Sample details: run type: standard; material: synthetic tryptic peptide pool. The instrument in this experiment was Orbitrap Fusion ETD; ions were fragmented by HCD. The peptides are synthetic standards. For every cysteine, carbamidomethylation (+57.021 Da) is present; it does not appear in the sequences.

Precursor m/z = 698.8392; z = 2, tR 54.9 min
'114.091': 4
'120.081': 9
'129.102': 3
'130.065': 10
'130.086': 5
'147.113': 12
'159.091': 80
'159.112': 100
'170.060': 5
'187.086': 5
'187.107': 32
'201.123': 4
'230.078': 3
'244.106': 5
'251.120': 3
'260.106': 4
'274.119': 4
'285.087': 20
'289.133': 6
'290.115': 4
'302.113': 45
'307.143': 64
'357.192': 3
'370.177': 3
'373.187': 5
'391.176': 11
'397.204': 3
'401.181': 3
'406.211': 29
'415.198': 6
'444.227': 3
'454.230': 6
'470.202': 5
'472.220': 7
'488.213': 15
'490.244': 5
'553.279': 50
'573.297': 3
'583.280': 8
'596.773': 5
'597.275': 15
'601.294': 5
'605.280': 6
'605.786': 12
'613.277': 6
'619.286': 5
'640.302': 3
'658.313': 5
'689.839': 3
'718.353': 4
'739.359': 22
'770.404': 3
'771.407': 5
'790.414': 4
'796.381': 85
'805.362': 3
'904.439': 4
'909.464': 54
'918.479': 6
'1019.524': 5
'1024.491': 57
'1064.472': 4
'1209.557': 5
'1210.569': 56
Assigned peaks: 159.112 is a2, 796.381 is y6, 159.091 is immonium W, 307.143 is y2, 1024.491 is y8, 1210.569 is y9, 909.464 is y7, 553.279 is y4, 302.113 is int WD, 187.107 is b2, 406.211 is y3, 739.359 is y5, 597.275 is y9-NH3++, 488.213 is b4, 147.113 is y1, 605.786 is y9++, 391.176 is int GWF, 120.081 is immonium F, 583.280 is b5-H2O, 472.220 is int WDLG, 415.198 is int WDL, 289.133 is y2-H2O, 130.086 is y1-NH3, 373.187 is b3, 601.294 is b5, 490.244 is int GWFV, 470.202 is b4-H2O, 244.106 is int GW, 658.313 is b6, 290.115 is y2-NH3, 274.119 is int WD-CO, 260.106 is int VC, 129.102 is y1-H2O, 357.192 is int LGW, 640.302 is b6-H2O, 401.181 is int VWD, 573.297 is a5, 689.839 is p-H2O++
Potential peptides:
1. SVWDLGWFVCK [confident]
Molecular formula: C67H93N15O16S
Calculated mass: 1395.6645 Da
Intensity explained: 86%
Cleavages seen: 9 of 10
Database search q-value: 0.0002
Neutral mass: 1395.664 Da
Stretches of unproven order: S1-V2